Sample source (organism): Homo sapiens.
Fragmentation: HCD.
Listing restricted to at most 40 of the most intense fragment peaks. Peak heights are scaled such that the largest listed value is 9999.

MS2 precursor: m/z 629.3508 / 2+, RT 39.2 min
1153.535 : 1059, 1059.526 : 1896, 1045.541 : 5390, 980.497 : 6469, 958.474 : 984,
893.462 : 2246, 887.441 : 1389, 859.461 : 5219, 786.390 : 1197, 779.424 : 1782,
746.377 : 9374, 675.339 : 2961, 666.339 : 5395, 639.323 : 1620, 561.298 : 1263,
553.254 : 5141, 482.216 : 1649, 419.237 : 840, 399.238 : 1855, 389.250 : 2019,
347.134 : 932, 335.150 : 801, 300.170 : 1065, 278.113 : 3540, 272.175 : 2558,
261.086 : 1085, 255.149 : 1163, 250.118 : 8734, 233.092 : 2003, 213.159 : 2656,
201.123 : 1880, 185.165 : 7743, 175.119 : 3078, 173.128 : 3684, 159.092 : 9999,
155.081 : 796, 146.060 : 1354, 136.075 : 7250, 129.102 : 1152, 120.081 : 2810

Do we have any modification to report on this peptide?
No.

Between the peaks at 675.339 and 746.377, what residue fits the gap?
The separation is 71.038, consistent with alanine (A) at residue mass 71.037.

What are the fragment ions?
175.12 y1+
389.25 y3+
561.30 y5+
675.34 y6+
746.38 y7+
859.46 y8+
1045.54 y9+
213.16 b2+
399.24 b3+
185.17 a2+
272.18 WL-CO internal
300.17 WL internal
159.09 imm(W)

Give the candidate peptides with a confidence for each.
IVWLANGDTLR (near certain, 99%)

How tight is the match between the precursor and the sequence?
Compared with the calculated m/z (629.3511), the error amounts to -0.5 ppm.

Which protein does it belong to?
Transducin beta-like protein 2 (TBL2, Q9Y4P3), residues 152 to 162.

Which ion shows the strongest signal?
Peak at m/z 159.092, assigned imm(W): the immonium ion of tryptophan.

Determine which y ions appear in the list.
y1, y3, y5, y6, y7, y8 and y9.